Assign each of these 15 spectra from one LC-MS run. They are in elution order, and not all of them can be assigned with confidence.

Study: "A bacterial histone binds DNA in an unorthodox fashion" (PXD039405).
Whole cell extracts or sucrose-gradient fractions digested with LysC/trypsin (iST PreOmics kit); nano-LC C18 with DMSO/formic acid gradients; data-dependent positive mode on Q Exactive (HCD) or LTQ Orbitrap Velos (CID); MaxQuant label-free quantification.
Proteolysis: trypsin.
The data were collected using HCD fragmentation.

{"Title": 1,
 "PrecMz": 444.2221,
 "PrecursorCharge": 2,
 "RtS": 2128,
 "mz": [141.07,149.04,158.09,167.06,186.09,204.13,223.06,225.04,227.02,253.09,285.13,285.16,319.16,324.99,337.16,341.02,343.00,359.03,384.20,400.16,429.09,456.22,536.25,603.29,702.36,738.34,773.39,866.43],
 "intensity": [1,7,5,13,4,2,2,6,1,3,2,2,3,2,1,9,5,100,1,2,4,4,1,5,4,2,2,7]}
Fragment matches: {"603.29": "y5", "158.09": "a2", "186.09": "b2", "456.22": "y4", "702.36": "y6", "319.16": "y3", "204.13": "y2", "773.39": "y7", "285.16": "b3"}
Best match: NAVFHDGK
Confidence in the match: 0.90
PTMs: none | Mass error: -0.1 ppm | Bonds covered: 6 of 7 | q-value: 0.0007 | Protein's organism: Bdellovibrio bacteriovorus

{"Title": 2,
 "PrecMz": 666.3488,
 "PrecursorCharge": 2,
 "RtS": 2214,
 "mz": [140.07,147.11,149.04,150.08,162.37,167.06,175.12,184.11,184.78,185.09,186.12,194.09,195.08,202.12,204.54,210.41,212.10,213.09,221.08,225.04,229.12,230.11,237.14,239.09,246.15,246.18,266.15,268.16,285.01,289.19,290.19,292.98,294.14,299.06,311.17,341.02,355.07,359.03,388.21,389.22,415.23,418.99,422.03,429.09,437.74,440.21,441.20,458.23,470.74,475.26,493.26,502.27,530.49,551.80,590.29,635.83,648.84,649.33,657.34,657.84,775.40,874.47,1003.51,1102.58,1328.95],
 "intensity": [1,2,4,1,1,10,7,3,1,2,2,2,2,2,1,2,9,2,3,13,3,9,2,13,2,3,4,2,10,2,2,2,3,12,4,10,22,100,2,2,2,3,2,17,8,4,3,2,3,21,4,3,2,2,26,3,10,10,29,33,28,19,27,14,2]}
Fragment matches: {"657.84": "parent-NH3++", "657.34": "parent-H2O++", "775.40": "y7", "1003.51": "y9", "590.29": "y6", "475.26": "y5", "874.47": "y8", "1102.58": "y10", "230.11": "b2", "212.10": "b2-H2O", "437.74": "y8++", "175.12": "y1", "311.17": "b3-H2O", "440.21": "b4-H2O", "493.26": "y9-H2O++", "441.20": "b4-NH3", "229.12": "internal VE", "502.27": "y9++", "202.12": "a2", "458.23": "b4", "551.80": "y10++", "388.21": "y7++", "246.15": "y2", "213.09": "b2-NH3"}
Best match: QTVEVK(cam)DSAAAR
Confidence in the match: 0.75
Competing matches: something else, probability 0.25

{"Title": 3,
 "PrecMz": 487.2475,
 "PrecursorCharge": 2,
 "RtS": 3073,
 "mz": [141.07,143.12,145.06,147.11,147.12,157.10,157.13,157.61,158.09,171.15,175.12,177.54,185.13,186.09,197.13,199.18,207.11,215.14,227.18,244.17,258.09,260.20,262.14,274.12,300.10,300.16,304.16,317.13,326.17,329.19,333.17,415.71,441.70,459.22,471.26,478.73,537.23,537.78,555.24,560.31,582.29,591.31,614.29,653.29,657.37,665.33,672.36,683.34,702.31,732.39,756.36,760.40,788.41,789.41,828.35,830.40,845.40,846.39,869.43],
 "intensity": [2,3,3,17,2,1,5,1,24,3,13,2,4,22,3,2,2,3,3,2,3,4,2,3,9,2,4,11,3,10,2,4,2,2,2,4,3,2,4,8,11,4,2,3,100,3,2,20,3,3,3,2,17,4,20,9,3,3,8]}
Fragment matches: {"657.37": "y6", "158.09": "a2", "186.09": "b2", "788.41": "y7", "175.12": "y1", "317.13": "b3", "329.19": "y6++", "300.10": "b3-NH3", "560.31": "y5", "157.13": "internal AL-CO", "478.73": "parent-NH3++", "185.13": "internal AL"}
Best match: NAMPNSALR
Confidence in the match: 0.95
PTMs: none | Mass error: -0.7 ppm | Bonds covered: 4 of 8 | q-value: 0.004

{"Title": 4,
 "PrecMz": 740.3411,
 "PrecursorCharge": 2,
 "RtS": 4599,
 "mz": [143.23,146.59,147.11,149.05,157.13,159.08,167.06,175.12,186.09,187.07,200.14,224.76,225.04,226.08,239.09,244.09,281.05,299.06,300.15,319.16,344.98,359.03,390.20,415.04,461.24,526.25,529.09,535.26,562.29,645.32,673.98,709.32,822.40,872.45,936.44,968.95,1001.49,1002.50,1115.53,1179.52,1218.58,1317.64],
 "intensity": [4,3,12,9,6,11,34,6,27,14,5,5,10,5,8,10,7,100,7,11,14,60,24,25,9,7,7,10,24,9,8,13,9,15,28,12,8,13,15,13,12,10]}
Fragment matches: {"936.44": "y9", "390.20": "y4", "562.29": "y6", "1115.53": "y11-CH4SO", "872.45": "y9-CH4SO", "187.07": "b2", "709.32": "y7", "1179.52": "y11", "1002.50": "y10-CH4SO iso1", "147.11": "y1", "159.08": "a2", "319.16": "y3", "244.09": "internal AGD", "461.24": "y5", "645.32": "y7-CH4SO", "822.40": "y8", "1001.49": "y10-CH4SO", "300.15": "b3"}
Best match: DALNENLM(ox)TAAGDK via the M+1 peak
Confidence in the match: 0.90
PTMs: oxidation on M8 | Bonds covered: 10 of 13 | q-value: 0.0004 | Protein's organism: Bdellovibrio bacteriovorus

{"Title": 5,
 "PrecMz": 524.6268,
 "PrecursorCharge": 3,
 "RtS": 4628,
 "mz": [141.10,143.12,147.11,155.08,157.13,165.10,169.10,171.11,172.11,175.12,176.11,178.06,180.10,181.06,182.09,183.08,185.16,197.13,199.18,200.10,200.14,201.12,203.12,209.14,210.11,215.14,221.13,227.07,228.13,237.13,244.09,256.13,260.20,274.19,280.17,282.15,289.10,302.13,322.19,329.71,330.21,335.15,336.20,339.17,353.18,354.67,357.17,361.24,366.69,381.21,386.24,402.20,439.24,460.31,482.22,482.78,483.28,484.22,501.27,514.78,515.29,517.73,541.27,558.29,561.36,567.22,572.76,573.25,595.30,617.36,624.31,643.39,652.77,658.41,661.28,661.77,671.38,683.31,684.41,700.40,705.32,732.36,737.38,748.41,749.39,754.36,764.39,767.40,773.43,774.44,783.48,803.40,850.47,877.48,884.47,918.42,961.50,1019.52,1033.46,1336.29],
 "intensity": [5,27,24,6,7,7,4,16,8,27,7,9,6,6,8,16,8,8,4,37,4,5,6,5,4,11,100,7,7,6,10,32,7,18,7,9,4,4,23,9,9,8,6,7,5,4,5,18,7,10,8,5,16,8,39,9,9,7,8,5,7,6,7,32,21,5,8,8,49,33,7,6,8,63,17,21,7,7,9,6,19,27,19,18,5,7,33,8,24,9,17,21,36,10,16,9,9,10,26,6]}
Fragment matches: {"658.41": "y6", "558.29": "b5", "256.13": "b2-H2O", "773.43": "y7", "147.11": "y1", "561.36": "y5", "361.24": "y3", "884.47": "y8-NH3", "329.71": "y6++", "460.31": "y4", "501.27": "b4", "260.20": "y2", "671.38": "b6", "541.27": "b5-NH3", "357.17": "internal LQD"}
Best match: SK(cm)INGLQDPTVTLK
Confidence in the match: 0.70
Competing matches: something else, probability 0.30

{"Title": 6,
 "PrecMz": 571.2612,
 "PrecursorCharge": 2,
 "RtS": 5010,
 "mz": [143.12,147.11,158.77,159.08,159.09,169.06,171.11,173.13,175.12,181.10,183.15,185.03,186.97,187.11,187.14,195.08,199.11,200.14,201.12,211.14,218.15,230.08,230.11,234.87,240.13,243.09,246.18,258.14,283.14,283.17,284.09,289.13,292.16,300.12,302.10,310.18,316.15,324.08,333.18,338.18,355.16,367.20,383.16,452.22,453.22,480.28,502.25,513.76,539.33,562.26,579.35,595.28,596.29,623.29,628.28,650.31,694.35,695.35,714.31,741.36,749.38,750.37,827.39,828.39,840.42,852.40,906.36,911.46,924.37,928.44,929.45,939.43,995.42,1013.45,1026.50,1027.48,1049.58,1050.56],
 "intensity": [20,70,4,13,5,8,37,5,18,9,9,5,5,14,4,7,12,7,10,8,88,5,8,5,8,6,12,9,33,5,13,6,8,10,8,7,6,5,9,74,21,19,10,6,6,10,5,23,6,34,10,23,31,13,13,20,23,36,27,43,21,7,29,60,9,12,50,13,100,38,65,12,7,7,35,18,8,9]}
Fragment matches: {"924.37": "b8", "218.15": "y2", "147.11": "y1", "906.36": "b8-H2O", "741.36": "y6", "562.26": "parent-H2O++", "355.16": "y3", "159.08": "a2", "284.09": "b3-H2O", "628.28": "y5", "383.16": "b4-H2O", "201.12": "y2-NH3", "840.42": "y7", "302.10": "b3", "169.06": "b2-H2O", "995.42": "b9", "200.14": "y2-H2O"}
Best match: EGDVLC(cam)LDAK and a sodium ion in place of a proton (+21.982 Da), position not fixed by the fragments
Confidence in the match: 0.90
Protein's organism: Bdellovibrio bacteriovorus

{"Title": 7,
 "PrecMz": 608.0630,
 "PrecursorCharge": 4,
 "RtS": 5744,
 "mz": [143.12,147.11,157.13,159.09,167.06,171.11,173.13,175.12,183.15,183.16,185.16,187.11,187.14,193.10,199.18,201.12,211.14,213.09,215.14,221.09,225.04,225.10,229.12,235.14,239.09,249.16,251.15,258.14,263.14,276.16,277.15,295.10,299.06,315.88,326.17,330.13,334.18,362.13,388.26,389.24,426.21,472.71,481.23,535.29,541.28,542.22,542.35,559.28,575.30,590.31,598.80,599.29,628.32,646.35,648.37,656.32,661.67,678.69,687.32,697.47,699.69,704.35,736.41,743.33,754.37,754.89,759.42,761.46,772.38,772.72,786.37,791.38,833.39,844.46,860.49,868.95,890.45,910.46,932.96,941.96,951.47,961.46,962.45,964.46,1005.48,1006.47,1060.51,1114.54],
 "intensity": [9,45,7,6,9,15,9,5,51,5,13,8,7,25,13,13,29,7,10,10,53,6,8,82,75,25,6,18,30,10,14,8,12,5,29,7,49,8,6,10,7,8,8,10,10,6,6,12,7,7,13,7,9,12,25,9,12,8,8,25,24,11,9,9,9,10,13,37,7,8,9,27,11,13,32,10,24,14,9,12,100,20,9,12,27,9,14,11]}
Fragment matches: {"334.18": "b3", "147.11": "y1", "860.49": "y8", "258.14": "y2-H2O", "171.11": "b2", "759.42": "y7", "941.96": "y17++", "646.35": "y6", "389.24": "y3", "276.16": "y2", "143.12": "a2", "754.37": "y14++", "932.96": "y17-H2O++", "575.30": "y5", "590.31": "y11-NH3++", "772.38": "y21+++"}
Best match: IGYLVM(ox)DLHSSQAHTLAADIEK via the M+1 peak
Confidence in the match: 0.98
PTMs: oxidation on M6 | Bonds covered: 12 of 21 | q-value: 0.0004 | Protein's organism: Bdellovibrio bacteriovorus

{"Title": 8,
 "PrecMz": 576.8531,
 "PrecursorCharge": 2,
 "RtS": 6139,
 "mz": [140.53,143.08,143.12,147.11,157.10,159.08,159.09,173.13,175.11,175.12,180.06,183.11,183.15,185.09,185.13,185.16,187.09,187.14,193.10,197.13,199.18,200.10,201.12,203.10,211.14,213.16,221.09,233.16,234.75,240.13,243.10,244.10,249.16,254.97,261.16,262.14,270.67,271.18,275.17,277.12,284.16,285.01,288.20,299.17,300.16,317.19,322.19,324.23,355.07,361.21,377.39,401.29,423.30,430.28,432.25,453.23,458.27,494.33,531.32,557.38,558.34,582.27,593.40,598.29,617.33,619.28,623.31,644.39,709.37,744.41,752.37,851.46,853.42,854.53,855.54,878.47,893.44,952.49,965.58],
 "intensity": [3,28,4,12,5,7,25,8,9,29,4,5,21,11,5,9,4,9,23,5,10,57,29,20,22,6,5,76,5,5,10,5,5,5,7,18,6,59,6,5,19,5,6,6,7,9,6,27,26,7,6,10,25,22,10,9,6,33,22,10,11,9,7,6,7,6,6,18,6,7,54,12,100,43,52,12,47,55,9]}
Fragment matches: {"271.18": "a4", "200.10": "b3", "854.53": "y8", "143.08": "b2", "531.32": "y5", "644.39": "y6", "262.14": "y2", "147.11": "y1", "432.25": "y4", "361.21": "y3", "299.17": "b4"}
Best match: AAGVPIIVAVN(deam)K
Confidence in the match: 0.99
PTMs: deamidation on N11 | Mass error: +0.2 ppm | Bonds covered: 9 of 11 | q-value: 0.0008 | Protein's organism: Bdellovibrio bacteriovorus

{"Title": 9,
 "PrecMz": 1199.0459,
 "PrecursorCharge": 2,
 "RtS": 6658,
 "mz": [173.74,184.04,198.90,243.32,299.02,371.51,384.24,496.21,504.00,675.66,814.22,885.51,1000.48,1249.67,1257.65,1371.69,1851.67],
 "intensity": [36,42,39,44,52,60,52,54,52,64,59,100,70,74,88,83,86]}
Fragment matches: {"885.51": "y8", "1257.65": "y12", "1371.69": "y13"}
Best match: TDGTEMM(ox)LENPSGMPVETQIAK via the M+2 peak
Confidence in the match: 0.35
Competing matches: TDGTEM(ox)MLENPSGMPVETQIAK via the M+2 peak, probability 0.25; something else, probability 0.40
Too few site-determining ions to place the modification firmly.

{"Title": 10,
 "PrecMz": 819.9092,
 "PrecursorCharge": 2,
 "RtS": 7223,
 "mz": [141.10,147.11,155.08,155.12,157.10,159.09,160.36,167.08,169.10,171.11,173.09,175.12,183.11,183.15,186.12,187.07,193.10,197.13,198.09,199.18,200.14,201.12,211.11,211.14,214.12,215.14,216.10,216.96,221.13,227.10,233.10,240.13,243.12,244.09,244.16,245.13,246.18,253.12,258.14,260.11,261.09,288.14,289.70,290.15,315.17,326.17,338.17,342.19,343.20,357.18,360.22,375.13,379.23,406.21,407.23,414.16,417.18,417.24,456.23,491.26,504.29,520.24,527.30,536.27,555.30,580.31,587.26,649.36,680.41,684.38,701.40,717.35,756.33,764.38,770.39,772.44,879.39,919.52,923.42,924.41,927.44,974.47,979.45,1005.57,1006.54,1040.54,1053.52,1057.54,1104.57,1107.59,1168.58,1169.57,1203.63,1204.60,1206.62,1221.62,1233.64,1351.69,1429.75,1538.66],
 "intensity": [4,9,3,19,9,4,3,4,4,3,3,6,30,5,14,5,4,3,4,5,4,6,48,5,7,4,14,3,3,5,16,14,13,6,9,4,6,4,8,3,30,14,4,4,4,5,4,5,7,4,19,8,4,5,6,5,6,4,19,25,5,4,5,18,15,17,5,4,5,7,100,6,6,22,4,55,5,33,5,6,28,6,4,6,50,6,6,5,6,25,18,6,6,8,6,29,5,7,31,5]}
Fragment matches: {"701.40": "y6", "772.44": "y7", "1006.54": "y9", "919.52": "y8", "1221.62": "y11", "491.26": "y4", "1107.59": "y10", "360.22": "y3", "456.23": "internal PLMN", "555.30": "internal PLMNV", "288.14": "b3", "147.11": "y1", "157.10": "b2", "1204.60": "y11-NH3", "375.13": "internal MEN", "684.38": "y6-NH3", "343.20": "y3-NH3", "417.18": "b4", "1203.63": "y11-H2O", "246.18": "y2", "342.19": "internal PLM"}
Best match: GVMENTSFAPLMNVK via the M+1 peak
Confidence in the match: 0.99
PTMs: none | Bonds covered: 12 of 14 | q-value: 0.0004 | Protein's organism: Bdellovibrio bacteriovorus

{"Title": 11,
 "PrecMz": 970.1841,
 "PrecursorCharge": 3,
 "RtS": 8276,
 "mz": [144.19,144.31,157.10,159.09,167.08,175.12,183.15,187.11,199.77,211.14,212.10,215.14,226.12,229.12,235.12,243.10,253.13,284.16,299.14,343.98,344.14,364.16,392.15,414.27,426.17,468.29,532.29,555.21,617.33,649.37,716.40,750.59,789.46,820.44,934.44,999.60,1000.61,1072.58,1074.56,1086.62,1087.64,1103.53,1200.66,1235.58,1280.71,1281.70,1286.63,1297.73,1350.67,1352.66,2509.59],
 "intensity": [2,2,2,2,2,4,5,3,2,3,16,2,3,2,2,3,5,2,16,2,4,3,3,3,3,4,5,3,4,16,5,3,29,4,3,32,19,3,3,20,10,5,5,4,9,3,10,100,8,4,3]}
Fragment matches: {"1297.73": "y11", "999.60": "y8", "789.46": "y6", "1086.62": "y9", "649.37": "y11++", "299.14": "internal PNS", "212.10": "internal PN", "1280.71": "y11-NH3", "1350.67": "b13", "1200.66": "y10", "716.40": "b7", "183.15": "internal PI-CO", "175.12": "y1", "617.33": "b6", "226.12": "internal PQ", "211.14": "internal PI", "187.11": "b2", "284.16": "b3", "157.10": "internal GV"}
Best match: VSPIYGVSTESMVFIPNSPLPQYILR via the M+1 peak
Confidence in the match: 0.90
PTMs: none | Bonds covered: 11 of 25 | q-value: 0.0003 | Protein's organism: Bdellovibrio bacteriovorus

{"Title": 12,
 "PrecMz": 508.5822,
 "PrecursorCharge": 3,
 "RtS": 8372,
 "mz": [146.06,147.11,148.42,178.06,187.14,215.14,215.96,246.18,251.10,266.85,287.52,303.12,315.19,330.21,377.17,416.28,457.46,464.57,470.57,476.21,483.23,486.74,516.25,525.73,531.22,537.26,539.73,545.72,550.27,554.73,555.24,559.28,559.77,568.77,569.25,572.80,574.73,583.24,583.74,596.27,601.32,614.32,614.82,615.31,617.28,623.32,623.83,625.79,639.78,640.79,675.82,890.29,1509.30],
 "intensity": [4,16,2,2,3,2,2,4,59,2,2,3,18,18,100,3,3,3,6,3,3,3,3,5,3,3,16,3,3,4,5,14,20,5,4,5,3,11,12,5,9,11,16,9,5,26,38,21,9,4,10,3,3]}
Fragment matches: {"251.10": "a2", "623.83": "y11++ iso1", "623.32": "y11++", "614.82": "y11-NH3++", "147.11": "y1", "614.32": "y11-H2O++", "572.80": "y10++", "246.18": "y2", "416.28": "y4", "516.25": "y9++"}
Best match: DYTIYSVVEGLVK + a calcium ion in place of two protons (+37.947 Da) (site open)
Confidence in the match: 0.90
Protein's organism: Bdellovibrio bacteriovorus

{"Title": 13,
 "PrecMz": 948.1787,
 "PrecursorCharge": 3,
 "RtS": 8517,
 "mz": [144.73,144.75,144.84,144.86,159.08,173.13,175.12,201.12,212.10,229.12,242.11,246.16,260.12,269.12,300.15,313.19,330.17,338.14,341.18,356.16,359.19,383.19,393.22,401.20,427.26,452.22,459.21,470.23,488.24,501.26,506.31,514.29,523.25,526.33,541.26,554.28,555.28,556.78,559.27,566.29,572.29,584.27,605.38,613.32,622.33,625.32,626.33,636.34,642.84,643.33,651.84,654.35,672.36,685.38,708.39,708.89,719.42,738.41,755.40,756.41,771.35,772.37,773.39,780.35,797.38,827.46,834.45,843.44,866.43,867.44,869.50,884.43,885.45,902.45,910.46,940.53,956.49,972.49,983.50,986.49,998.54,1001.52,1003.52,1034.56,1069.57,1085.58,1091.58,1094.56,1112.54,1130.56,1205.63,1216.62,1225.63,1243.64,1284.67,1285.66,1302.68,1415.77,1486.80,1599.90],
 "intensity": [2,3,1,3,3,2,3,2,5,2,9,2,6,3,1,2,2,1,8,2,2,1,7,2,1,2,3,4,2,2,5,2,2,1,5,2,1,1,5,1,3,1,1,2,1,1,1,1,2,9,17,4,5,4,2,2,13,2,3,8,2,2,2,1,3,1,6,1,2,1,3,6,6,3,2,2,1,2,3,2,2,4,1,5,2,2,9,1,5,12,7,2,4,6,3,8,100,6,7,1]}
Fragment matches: {"1302.68": "y12", "651.84": "y12++", "719.42": "y6", "1130.56": "b11", "643.33": "y12-NH3++", "242.11": "b3-H2O", "1091.58": "y10", "1285.66": "y12-NH3", "341.18": "b4-H2O", "1486.80": "y14", "1205.63": "y11", "393.22": "y3", "834.45": "y7", "260.12": "b3", "1243.64": "b12", "1415.77": "y13", "884.43": "b9-H2O", "541.26": "b6-H2O", "506.31": "y4", "559.27": "b6", "1112.54": "b11-H2O", "1034.56": "y9", "212.10": "internal PN", "672.36": "b7", "1001.52": "b10", "470.23": "b5-H2O", "654.35": "b7-H2O", "1225.63": "b12-H2O", "902.45": "b9", "175.12": "y1", "983.50": "b10-H2O", "755.40": "b8-H2O", "159.08": "b2", "269.12": "internal PNG", "1284.67": "y12-H2O", "459.21": "internal TEVE", "642.84": "y12-H2O++", "488.24": "b5", "330.17": "internal TVE", "708.89": "y13++ iso1", "246.16": "y2", "708.39": "y13++", "359.19": "b4", "229.12": "internal VE", "201.12": "internal TV", "356.16": "internal PNGS", "401.20": "internal ATVE", "173.13": "internal TV-CO", "300.15": "internal VEA", "427.26": "internal ELIA", "584.27": "internal PNGSLD", "605.38": "y5"}
Best match: SATVEAITEVELIAIPNGSLDNVIFAR
Confidence in the match: 0.99
PTMs: none | Mass error: +0.7 ppm | Bonds covered: 23 of 26 | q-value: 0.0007 | Protein's organism: Bdellovibrio bacteriovorus

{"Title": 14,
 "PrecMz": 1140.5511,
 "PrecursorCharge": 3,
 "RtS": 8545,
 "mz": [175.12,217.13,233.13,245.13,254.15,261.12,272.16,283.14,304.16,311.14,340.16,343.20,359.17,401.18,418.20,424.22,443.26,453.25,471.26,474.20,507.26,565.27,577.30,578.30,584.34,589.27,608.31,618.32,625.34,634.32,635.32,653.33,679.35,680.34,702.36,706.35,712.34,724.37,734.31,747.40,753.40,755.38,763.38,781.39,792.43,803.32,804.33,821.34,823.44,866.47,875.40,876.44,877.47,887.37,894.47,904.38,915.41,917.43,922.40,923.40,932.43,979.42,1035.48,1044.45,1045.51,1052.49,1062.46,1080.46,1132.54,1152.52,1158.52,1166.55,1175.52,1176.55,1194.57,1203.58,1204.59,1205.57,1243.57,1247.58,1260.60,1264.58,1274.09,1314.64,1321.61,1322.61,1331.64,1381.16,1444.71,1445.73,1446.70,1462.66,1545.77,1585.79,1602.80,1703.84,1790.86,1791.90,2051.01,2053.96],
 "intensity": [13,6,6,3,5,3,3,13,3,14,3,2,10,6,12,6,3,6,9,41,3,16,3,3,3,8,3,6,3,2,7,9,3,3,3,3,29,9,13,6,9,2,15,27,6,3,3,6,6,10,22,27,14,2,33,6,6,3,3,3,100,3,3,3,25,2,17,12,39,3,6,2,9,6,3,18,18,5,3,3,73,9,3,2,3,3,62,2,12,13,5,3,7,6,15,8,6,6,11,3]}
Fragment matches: {"932.43": "y7", "1260.60": "y11", "1331.64": "y12", "474.20": "internal PFND", "1132.54": "y9", "894.47": "b9", "712.34": "y5", "781.39": "b8", "1045.51": "y8", "875.40": "y6", "1204.59": "y10 iso1", "1203.58": "y10", "565.27": "y4", "763.38": "b8-H2O", "1602.80": "y15", "311.14": "b2", "734.31": "internal PFNDPY", "283.14": "y4++", "175.12": "y1", "1445.73": "y13 iso1", "418.20": "y3", "1444.71": "y13", "2051.01": "y19", "359.17": "internal PFN", "866.47": "a9", "653.33": "b6", "753.40": "a8", "724.37": "b7", "1703.84": "y16", "1545.77": "y14", "635.32": "b6-H2O", "233.13": "internal PY-CO", "1790.86": "y17", "217.13": "internal PF-CO", "424.22": "b3", "915.41": "y7-NH3", "401.18": "y3-NH3", "254.15": "internal LTG-H2O", "1446.70": "b14-H2O", "245.13": "internal PF", "507.26": "b4-H2O", "706.35": "b7-H2O", "304.16": "y2", "261.12": "internal PY", "272.16": "internal LTG", "625.34": "a6", "1243.57": "y11-NH3", "343.20": "internal LTGA"}
Best match: FYLTGAAGIPFNDPYSTGTIAGASLGYFFNER via the M+2 peak
Confidence in the match: 0.70
Competing matches: FYLTGAAGIPFN(deam)DPYSTGTIAGASLGYFFNER via the M+1 peak, probability 0.30
The extra dalton could be deamidation or an isotope peak.
Protein's organism: Bdellovibrio bacteriovorus

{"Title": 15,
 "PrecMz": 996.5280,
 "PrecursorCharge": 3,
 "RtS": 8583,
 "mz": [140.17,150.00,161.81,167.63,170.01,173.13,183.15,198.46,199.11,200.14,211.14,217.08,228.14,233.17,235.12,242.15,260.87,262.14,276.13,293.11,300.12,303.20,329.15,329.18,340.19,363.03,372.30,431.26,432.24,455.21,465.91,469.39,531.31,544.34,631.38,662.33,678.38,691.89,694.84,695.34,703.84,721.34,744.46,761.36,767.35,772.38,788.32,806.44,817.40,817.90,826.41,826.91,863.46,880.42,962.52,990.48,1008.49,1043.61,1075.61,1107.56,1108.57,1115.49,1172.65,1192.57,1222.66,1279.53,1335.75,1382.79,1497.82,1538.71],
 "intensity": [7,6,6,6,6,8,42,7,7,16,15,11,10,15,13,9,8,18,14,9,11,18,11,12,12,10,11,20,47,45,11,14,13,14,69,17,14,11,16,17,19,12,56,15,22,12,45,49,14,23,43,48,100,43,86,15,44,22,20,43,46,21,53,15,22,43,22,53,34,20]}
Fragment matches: {"863.46": "y9", "962.52": "y10", "806.44": "y8", "826.91": "b14++ iso1", "432.24": "y4", "1108.57": "b9 iso1", "1008.49": "b8", "1107.56": "b9", "880.42": "b7", "826.41": "b14++", "817.90": "b14-NH3++", "1335.75": "y13", "767.35": "b6", "1075.61": "y11", "1538.71": "b13", "703.84": "b12-H2O++", "262.14": "y2", "662.33": "b11++", "200.14": "internal QV-CO", "990.48": "b8-H2O", "761.36": "b13-NH3++", "276.13": "internal GAF", "678.38": "y6", "817.40": "b14-H2O++", "531.31": "y5", "235.12": "b2", "329.18": "internal TNI", "217.08": "internal DT", "228.14": "internal QV", "242.15": "internal IQ"}
Best match: HPQQEFIQVDTTNILFIVGGAFVGLDK via the M+1 peak
Confidence in the match: 0.99
PTMs: none | Bonds covered: 16 of 26 | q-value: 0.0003 | Protein's organism: Bdellovibrio bacteriovorus